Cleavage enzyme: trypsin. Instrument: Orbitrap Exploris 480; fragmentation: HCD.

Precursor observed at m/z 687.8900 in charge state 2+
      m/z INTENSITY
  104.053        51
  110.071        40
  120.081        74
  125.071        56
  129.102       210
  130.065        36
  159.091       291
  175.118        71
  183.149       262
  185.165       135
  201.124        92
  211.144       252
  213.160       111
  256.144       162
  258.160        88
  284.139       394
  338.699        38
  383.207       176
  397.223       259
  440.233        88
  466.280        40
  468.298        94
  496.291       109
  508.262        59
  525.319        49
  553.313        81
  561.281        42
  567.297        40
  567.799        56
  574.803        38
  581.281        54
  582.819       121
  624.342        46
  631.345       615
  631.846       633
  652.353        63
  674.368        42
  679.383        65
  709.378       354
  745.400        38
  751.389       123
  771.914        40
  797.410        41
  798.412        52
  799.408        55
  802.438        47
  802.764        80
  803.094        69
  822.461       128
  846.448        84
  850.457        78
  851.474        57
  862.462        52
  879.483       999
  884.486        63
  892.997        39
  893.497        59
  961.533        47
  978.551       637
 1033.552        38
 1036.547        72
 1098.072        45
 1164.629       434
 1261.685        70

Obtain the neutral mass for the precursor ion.
From (m/z − 1.00728) × 2 we get 1373.765 Da.

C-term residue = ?
Lysine, written K.

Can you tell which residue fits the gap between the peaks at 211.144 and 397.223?
It works out to 186.079, which fits tryptophan (W) (residue mass 186.079).

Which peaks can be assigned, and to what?
466.280	y3 +YRK
652.353	y4 +W
709.378	y5 +G
822.461	y6 +I
879.483	y7 +G
978.551	y8 +V
1164.629	y9 +W
582.819	y9^2+
1261.685	y10 +P
631.345	y10^2+
211.144	b2 +LP
397.223	b3 +W
496.291	b4 +V
553.313	b5 +G
129.102	y1-18
862.462	y7-17
961.533	y8-17
183.149	a2
468.298	a4
525.319	a5
256.144	PW-28 internal
284.139	PW internal
383.207	PWV internal
159.091	imm. W
631.846	y10^2+ M+1

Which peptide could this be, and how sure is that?
  LPWVGIGWYRK, probability 99%

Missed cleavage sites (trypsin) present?
It contains 1, located after R10.